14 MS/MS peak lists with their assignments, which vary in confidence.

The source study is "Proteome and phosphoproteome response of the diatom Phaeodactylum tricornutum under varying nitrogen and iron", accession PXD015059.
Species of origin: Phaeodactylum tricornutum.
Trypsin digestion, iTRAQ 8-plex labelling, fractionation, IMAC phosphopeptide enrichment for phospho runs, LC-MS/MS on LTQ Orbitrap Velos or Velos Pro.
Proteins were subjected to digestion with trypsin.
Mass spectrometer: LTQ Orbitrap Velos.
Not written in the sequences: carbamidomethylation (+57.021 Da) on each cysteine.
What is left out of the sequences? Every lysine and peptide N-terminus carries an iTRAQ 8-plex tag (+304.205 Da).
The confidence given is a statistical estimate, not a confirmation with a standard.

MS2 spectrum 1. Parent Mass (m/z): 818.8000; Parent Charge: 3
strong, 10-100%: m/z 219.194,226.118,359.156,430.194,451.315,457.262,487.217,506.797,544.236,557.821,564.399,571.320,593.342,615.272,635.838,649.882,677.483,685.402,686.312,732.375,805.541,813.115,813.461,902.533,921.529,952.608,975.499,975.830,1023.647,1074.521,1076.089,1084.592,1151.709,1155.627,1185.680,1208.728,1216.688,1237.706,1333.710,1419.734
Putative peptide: GLASLQDQVPAFDTAIAK via the M+1 peak (prob. 30%)
Peak labels: y1 +K (451.315), y9 (1237.706), b9 (1216.688)

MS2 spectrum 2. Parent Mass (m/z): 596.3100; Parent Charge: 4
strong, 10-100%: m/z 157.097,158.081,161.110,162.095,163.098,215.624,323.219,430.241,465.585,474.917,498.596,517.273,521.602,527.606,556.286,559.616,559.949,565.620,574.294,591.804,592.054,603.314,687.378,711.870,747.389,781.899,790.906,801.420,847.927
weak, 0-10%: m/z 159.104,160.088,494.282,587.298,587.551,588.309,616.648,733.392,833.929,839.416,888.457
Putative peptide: RPSRADGYSQASNLGSPSAR via the M+1 peak (prob. 90%)
Modifications: only the fixed ones
Chemical formula: C91[13C]7H161N34[15N]O34
Calculated monoisotopic mass: 2380.2150 Da
Source protein: Uncharacterized protein (PHATR_46710, B5Y3J4)
Peak labels: y4 (430.241), y4++ (215.624), y5 +S (517.273), y6 +G (574.294), y7 +L (687.378), y8 +N (801.420), y9 +S (888.457), b6++ (494.282), b10++ (711.870), b10+++ (474.917), b11++ +A (747.389), b11+++ (498.596), b12++ +S (790.906), b12+++ (527.606), b13++ +N (847.927), b13+++ (565.620), b14+++ +L (603.314), y6-H2O (556.286), b12-H2O++ (781.899), b13-NH3++ (839.416), precursor-NH3++++ (591.804), precursor-NH3++++ isotope (592.054)

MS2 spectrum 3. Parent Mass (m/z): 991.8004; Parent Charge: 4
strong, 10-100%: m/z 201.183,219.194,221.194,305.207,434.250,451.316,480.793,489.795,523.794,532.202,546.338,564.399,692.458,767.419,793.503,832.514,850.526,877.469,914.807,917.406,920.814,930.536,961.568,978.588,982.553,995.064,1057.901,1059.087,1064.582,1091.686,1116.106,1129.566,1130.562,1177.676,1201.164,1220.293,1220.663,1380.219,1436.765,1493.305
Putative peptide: EFSVPTVISYKEQNGLNDELLQGTQLK via the M+1 peak (prob. 98%)
Modifications: only the fixed ones
Chemical formula: C156[13C]21H288N43[15N]3O55
Calculated monoisotopic mass: 3962.1769 Da
Source protein: Succinate-semialdehyde dehydrogenase, mitochondrial (PTTT1_LOCUS54168, A0A8J9SK76)
Peak labels: y1 +K (451.316), y2 +L (564.399), y3 +Q (692.458), y4 +T (793.503), y5 +G (850.526), y6 +Q (978.588), y6++ (489.795), y7 +L (1091.686), y7++ (546.338), b1 +E (434.250), b4 +FSV (767.419), b7 +PTV (1064.582), b8 +I (1177.676), b11++ +SYK (930.536), b12++ +E (995.064), b13++ +Q (1059.087), b14++ +N (1116.106), b16++ +GL (1201.164), b19++ +NDE (1380.219), b20++ +L (1436.765), b21++ +L (1493.305), y5-H2O (832.514), y6-NH3 (961.568), y6-H2O++ (480.793)

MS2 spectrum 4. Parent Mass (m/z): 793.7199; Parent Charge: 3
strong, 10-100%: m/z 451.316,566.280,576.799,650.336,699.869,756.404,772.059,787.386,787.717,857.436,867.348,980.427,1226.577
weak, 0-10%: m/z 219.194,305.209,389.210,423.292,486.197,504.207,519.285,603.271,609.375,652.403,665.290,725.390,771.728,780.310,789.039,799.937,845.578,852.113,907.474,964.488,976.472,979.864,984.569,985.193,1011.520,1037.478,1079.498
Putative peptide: SNRDIFDFVLSDVDM[+15.9949]ER via the M+1 peak (prob. 99%)
Modifications: oxidation on M15
Chemical formula: C95[13C]7H160N27[15N]O35S
Calculated monoisotopic mass: 2377.1527 Da
Source protein: NADP-dependent oxidoreductase domain-containing protein (PTTT1_LOCUS34891, A0A8J9SDE7)
Peak labels: y5 (665.290), y6 +D (780.310), y7 +S (867.348), y8 +L (980.427), y9 +V (1079.498), y10 +F (1226.577), b4++ (389.210), b6++ +IF (519.285), b7++ +D (576.799), b8++ +F (650.336), b9++ +V (699.869), b10++ +L (756.404), b11++ +S (799.937), b12++ +D (857.436), b14++ +VD (964.488), precursor-CH4SO+++ (772.059), precursor-H2O+++ (787.386), precursor-NH3+++ (787.717), cleaved tag (305.209)

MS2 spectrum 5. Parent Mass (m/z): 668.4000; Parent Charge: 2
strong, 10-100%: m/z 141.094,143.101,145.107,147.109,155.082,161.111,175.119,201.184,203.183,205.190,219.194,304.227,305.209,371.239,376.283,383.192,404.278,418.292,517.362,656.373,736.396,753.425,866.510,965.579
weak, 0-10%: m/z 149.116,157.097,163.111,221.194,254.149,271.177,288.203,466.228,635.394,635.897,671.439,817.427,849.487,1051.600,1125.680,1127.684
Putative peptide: VLPGVEM[+15.9949]LR via the M+2 peak (prob. 95%)
Modifications: oxidation on M7
Chemical formula: C52[13C]7H104N15[15N]O16S
Calculated monoisotopic mass: 1332.7742 Da
Source protein: Aminopeptidase (PHATRDRAFT_29758, B7G824)
Peak labels: y1 +R (175.119), y2 +L (288.203), y7 (817.427), b1 +V (404.278), b2 +L (517.362), b4 +PG (671.439), y2-NH3 (271.177), y3-CH4SO (371.239), y6-CH4SO (656.373), y7-CH4SO (753.425), y8-CH4SO (866.510), a1 (376.283), precursor-CH4SO++ (635.394), internal-PGV (254.149), internal-PGVE (383.192), precursor-CH4SO++ isotope (635.897)

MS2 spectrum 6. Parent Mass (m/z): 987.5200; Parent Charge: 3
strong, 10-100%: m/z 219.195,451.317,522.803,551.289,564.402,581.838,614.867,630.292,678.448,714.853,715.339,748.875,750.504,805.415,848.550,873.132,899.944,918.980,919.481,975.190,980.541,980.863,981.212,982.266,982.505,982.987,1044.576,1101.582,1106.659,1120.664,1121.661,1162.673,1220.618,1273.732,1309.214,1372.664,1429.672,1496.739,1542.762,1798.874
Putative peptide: Q[+0.9840]FSDM[+15.9949]LDTLGIQQPEWSVLK (prob. 70%)
Peak labels: y1 +K (451.317), y2 +L (564.402), y4 +SV (750.504), y7 +PEW (1162.673), y7++ (581.838), b9 (1372.664), b10 +G (1429.672), b11 +I (1542.762), b13 +QQ (1798.874)

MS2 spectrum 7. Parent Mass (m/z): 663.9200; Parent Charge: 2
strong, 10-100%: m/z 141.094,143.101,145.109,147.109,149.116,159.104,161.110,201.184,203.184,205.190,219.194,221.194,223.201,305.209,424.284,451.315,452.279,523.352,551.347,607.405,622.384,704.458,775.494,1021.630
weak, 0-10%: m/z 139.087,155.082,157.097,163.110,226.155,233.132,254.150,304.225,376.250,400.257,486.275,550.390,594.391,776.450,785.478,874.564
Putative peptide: FVAPGVK via the M+1 peak (prob. 99%)
Modifications: only the fixed ones
Chemical formula: C49[13C]14H104N14[15N]2O14
Calculated monoisotopic mass: 1324.8328 Da
Source protein: RRM domain-containing protein (PTTT1_LOCUS53452, A0A8J9TZX2)
Peak labels: y1 +K (451.315), y3 +GV (607.405), y4 +P (704.458), y5 +A (775.494), y6 +V (874.564), b1 +F (452.279), b2 +V (551.347), b3 +A (622.384), b5 +PG (776.450), a1 (424.284), a2 (523.352), a3 (594.391), internal-PG (155.082), internal-GV (157.097), internal-PGV (254.150), cleaved tag (305.209)

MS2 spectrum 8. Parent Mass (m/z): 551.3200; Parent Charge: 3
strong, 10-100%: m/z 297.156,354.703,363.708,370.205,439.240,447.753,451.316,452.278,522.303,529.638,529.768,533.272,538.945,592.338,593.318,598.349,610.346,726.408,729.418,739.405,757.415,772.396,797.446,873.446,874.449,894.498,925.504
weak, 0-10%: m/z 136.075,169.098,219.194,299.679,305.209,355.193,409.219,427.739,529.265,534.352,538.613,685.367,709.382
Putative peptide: unknown

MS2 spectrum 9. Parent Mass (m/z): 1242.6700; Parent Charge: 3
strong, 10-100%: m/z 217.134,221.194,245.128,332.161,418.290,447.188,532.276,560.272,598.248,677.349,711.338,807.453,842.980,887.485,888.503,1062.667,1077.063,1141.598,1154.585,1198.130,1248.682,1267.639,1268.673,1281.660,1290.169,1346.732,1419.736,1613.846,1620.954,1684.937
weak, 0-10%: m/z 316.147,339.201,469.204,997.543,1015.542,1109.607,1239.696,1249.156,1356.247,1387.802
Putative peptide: LPKDGYM[+15.9949]LAAPGGEGAEITTIQPLPFSDLV via the M+1 peak (prob. 90%)
Modifications: oxidation on M7
Chemical formula: C155[13C]14H270N38[15N]2O51S
Calculated monoisotopic mass: 3723.9895 Da
Source protein: 60S ribosomal protein L21 (PTTT1_LOCUS7549, A0A8J9S110)
Peak labels: y6 (677.349), y8 +PL (887.485), y9 +Q (1015.542), b1 +L (418.290), b4 +PKD (1062.667), b9++ (807.453), b10 +A (1684.937), b10++ (842.980), b16++ (1077.063), b17++ +E (1141.598), b18++ +I (1198.130), b19++ +T (1248.682), b22++ +TIQ (1419.736), y9-H2O (997.543), b20-H2O++ (1290.169), b21-H2O++ (1346.732), internal-PF (245.128), internal-SDL (316.147), internal-M[+15.9949]LA (332.161), internal-IQP (339.201)

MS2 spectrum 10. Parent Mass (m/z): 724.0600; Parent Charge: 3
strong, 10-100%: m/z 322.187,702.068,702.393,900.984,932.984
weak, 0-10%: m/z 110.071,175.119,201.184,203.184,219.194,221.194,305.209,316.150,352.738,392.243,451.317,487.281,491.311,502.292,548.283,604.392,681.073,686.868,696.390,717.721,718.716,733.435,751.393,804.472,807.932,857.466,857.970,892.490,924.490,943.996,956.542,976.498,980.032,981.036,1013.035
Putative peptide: SVLEAM[+15.9949]GSTGVIRPEFR via the M+1 peak (prob. 99%)
Modifications: oxidation on M6
Chemical formula: C87[13C]7H157N26[15N]O29S
Calculated monoisotopic mass: 2168.1566 Da
Source protein: Translocator of the inner chloroplast envelope membrane 110k (Tic110, B7GEF3)
Peak labels: y1 +R (175.119), y2 +F (322.187), y4 +PE (548.283), y8++ (487.281), b1 +S (392.243), b2 +V (491.311), b3 +L (604.392), b4 +E (733.435), b5 +A (804.472), b15++ (924.490), precursor-CH4SO+++ (702.393), precursor-H2O+++ (717.721), cleaved tag (305.209)

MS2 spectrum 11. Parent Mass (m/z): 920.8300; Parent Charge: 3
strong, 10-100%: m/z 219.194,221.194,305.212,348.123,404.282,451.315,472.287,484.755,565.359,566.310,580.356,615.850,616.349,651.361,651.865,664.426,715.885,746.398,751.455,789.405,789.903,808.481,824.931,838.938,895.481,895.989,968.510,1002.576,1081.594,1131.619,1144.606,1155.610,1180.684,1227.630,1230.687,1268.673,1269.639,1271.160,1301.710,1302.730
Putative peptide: VSSPEVVEVAEM[+15.9949]VLCGSVNK via the M+3 peak (prob. 99%)
Modifications: oxidation on M12
Chemical formula: C104[13C]14H201N29[15N]2O39S2
Calculated monoisotopic mass: 2756.4550 Da
Source protein: acetylglutamate kinase (PTTT1_LOCUS5746, A0A8J9S0A4)
Peak labels: y1 +K (451.315), y2 +N (565.359), y3 +V (664.426), y4 +S (751.455), y5 +G (808.481), y6 +C (968.510), y6++ (484.755), y7 +L (1081.594), b1 +V (404.282), b7 (1002.576), b8 +E (1131.619), b9 +V (1230.687), b10 +A (1301.710), internal-AEM[+15.9949] (348.123), cleaved tag (305.212)

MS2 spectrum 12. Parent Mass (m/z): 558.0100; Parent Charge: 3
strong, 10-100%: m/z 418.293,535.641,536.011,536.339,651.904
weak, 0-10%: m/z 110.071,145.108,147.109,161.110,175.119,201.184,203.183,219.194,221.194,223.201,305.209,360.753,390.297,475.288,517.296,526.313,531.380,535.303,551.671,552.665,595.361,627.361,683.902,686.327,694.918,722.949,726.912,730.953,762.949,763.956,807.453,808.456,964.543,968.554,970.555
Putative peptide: ILTM[+15.9949]GDKLR via the M+1 peak (prob. 95%)
Modifications: oxidation on M4
Chemical formula: C59[13C]14H131N19[15N]2O20S
Calculated monoisotopic mass: 1670.0010 Da
Source protein: Clp R domain-containing protein (PHATR_25856, B5Y5I5)
Peak labels: y1 +R (175.119), y3++ +KL (360.753), y8++ (627.361), b1 +I (418.293), b2 +L (531.380), y8-CH4SO++ (595.361), b7-NH3++ (683.902), a1 (390.297), precursor-CH4SO+++ (536.339), precursor-H2O+++ (551.671), cleaved tag (305.209)

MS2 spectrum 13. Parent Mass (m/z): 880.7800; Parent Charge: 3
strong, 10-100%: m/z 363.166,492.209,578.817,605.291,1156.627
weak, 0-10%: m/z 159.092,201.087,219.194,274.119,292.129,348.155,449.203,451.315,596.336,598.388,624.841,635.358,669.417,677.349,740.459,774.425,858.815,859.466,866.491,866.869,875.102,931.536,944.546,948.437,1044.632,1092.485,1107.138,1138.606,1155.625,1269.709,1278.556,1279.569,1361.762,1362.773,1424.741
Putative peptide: AVDVLEIM[+15.9949]GLWGSGESSVDQAR via the M+1 peak (prob. 60%)
Peak labels: y9 (948.437), y11 +GS (1092.485), y12 +W (1278.556), b6 (931.536), b7 +I (1044.632), b10 +M[+15.9949]GL (1361.762), imm(W) (159.092), y12 isotope (1279.569), b10 isotope (1362.773)

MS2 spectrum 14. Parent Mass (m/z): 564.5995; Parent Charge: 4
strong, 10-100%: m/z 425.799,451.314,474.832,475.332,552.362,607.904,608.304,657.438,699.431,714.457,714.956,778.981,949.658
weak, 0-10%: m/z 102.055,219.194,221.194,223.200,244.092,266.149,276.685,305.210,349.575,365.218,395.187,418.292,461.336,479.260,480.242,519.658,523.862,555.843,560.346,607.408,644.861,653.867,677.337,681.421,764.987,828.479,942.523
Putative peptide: LKVPPAVNQ[+0.9840]FTK (prob. 90%); LKVPPAVN[+0.9840]QFTK (prob. 10%)
Modifications: deamidation on Q9
Chemical formula: C84[13C]21H175N24[15N]3O26
Calculated monoisotopic mass: 2254.3817 Da
Mass error: -5.7 ppm
Source protein: 60S ribosomal protein L7a (PHATRDRAFT_23079, B7GA10)
Peak labels (first sequence): y1 +K (451.314), y2 +T (552.362), y2++ (276.685), y3 +F (699.431), y4 +Q[+0.9840] (828.479), y5 +N (942.523), y9++ (653.867), b1 +L (418.292), b2++ +K (425.799), b3 +V (949.658), b3++ (475.332), b4++ +P (523.862), b6++ +PA (607.904), b7++ +V (657.438), b8++ +N (714.457), b9++ +Q[+0.9840] (778.981), y3-H2O (681.421), y9-H2O++ (644.861), precursor-NH3++++ (560.346), internal-NQ[+0.9840] (244.092), internal-PPA (266.149), internal-VPPA (365.218), internal-PPAVN (479.260), internal-PPAVNQ[+0.9840] (608.304), cleaved tag (305.210), b8++ isotope (714.956)